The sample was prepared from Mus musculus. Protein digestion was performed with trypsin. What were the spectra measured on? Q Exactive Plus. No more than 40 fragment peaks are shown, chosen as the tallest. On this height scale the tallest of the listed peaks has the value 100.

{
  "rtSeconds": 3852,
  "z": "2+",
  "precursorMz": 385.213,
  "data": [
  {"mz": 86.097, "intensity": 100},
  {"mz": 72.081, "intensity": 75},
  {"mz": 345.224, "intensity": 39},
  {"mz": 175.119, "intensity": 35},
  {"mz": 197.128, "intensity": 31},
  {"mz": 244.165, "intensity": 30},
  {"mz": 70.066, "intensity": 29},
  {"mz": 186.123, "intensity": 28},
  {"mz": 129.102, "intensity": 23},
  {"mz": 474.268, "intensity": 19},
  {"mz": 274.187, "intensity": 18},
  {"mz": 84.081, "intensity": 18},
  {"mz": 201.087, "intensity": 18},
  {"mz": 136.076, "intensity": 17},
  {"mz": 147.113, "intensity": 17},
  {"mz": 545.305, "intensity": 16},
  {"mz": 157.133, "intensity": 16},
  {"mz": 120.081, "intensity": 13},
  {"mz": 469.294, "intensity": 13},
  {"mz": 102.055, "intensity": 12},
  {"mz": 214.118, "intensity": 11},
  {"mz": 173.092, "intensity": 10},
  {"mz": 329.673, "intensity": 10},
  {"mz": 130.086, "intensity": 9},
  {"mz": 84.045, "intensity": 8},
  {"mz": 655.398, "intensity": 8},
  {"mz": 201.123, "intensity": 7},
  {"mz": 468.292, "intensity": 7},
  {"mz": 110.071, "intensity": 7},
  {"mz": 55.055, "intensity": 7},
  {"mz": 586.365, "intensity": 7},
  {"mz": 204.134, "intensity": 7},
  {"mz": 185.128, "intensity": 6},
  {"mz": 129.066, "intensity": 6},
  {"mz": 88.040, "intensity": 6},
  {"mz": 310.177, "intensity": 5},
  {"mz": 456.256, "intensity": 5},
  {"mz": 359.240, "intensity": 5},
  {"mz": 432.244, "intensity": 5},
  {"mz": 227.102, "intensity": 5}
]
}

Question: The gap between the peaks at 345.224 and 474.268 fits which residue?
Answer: The residue mass of glutamate (E) is 129.043, which matches the gap of 129.044.

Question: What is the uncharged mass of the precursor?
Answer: The m/z less the proton mass (1.00728), all multiplied by 2, is 768.411 Da.

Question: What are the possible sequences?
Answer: [-17.0265]-QIAEAVR, 98%

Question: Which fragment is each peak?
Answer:
- y1, 175.12
- y2, 274.19
- y3, 345.22
- y4, 474.27
- y5, 545.31
- y4-H2O, 456.26
- a1, 84.05
- a2, 197.13
- internal IA-CO, 157.13
- internal AE-CO, 173.09
- internal IA, 185.13
- internal AE, 201.09
- immonium V, 72.08
- immonium L/I, 86.10
- immonium E, 102.06

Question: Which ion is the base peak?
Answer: m/z 86.097 is labelled immonium L/I, which refers to the immonium ion of leucine or isoleucine.